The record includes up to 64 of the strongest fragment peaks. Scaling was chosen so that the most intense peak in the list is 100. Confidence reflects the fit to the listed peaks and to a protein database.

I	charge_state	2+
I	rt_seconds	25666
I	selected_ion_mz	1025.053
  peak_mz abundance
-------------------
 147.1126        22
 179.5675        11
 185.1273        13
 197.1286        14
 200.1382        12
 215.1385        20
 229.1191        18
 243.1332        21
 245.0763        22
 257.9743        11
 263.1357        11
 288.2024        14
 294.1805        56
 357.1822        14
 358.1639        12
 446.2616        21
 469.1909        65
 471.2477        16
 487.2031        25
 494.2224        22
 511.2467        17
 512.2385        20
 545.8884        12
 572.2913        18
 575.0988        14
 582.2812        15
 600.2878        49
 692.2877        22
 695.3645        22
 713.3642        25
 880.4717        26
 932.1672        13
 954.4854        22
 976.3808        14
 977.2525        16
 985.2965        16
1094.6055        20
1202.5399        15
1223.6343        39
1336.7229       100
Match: ELEDLIIETIYTGIIEGK
Certainty: 99%
Backbone bonds with an ion: 9 of 17
Protein: PCI domain-containing protein (TRIADDRAFT_57554, B3RZR9)
Precursor neutral mass: 2048.091 Da
Annotated peaks: y12 = 1336.7229 | b4-H2O = 469.1909 | b5 = 600.2878 | y11 = 1223.6343 | y8 = 880.4717 | b6 = 713.3642 | b4 = 487.2031 | b6-H2O = 695.3645 | y1 = 147.1126 | internal ED = 245.0763 | y4 = 446.2616 | b2 = 243.1332 | y10 = 1094.6055 | a2 = 215.1385 | internal DL = 229.1191 | a5 = 572.2913 | b5-H2O = 582.2812

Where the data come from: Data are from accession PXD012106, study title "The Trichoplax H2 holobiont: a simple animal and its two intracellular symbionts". Taxon: Trichoplax sp. H2. Recorded for this sample: material: whole animals. Peptides were produced with trypsin as the protease. Instrument used: Q Exactive. Fragmentation used: HCD.